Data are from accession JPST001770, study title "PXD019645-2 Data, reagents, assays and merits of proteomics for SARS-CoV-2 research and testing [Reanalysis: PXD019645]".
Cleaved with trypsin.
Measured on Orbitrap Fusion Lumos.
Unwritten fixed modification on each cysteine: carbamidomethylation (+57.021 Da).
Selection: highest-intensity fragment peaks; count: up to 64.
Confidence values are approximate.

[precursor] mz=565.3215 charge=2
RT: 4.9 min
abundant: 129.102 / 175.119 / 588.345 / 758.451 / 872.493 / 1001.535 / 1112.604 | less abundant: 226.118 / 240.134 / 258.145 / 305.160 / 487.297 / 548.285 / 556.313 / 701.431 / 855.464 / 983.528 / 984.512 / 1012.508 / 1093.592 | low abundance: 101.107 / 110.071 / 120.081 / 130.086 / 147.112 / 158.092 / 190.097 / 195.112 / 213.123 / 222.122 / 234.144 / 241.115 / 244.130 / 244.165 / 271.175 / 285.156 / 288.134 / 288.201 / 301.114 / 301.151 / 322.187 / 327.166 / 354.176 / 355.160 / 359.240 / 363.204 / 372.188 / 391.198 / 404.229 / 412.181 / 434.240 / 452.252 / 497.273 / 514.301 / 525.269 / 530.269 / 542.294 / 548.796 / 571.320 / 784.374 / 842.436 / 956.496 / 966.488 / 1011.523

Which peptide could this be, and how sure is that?
KENGITQALR
How sure: 0.99

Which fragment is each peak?
872.49 = y8, 1001.54 = y9, 588.35 = y5, 758.45 = y7, 175.12 = y1, 240.13 = b2-H2O, 701.43 = y6, 984.51 = y9-NH3, 855.46 = y8-NH3, 258.15 = b2, 487.30 = y4, 983.53 = y9-H2O, 556.31 = p-H2O^2, 158.09 = y1-NH3, 101.11 = a1, 514.30 = a5, 359.24 = y3, 542.29 = b5, 355.16 = b3-NH3, 241.12 = b2-NH3, 412.18 = b4-NH3, 372.19 = b3, 842.44 = b8, 288.20 = y2, 571.32 = y5-NH3, 271.18 = y2-NH3, 354.18 = b3-H2O, 285.16 = int. NGI, 525.27 = b5-NH3, 301.11 = int. ENG, 301.15 = int. TQA

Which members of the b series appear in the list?
b2, b3, b5 and b8.

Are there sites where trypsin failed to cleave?
The enzyme failed to cut after K1, giving a count of 1.